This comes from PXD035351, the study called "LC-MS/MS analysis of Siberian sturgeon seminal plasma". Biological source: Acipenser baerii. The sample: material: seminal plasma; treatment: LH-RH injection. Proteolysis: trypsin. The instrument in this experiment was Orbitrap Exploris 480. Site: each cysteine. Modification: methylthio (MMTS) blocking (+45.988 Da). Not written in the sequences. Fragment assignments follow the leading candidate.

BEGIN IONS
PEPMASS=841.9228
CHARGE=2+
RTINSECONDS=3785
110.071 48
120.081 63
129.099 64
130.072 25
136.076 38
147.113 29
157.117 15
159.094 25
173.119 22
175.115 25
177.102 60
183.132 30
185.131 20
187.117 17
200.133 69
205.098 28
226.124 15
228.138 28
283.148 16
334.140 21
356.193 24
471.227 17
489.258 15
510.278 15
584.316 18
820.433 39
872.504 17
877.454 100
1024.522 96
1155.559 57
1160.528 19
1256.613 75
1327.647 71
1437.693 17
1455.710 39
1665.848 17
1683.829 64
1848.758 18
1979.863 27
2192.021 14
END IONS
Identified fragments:
120.08 → Imm-F
177.10 → FG-CO internal
205.10 → FG internal
228.14 → b2
356.19 → b3
820.43 → y7
877.45 → y8
1024.52 → y9
1155.56 → y10
1256.61 → y11
1327.65 → y12
1437.69 → y13-H2O
1455.71 → y13
Plausible peptides:
* NIQATMFGPNSFLSR, probability 99%
Molecular formula: C74H115N21O22S
Bonds covered: 7 of 14
Protein match: Superoxide dismutase [Cu-Zn] (EOD39_1855, A0A444U721)
Residues: 163-177
Order taken from the database: N1-I2, P9-R15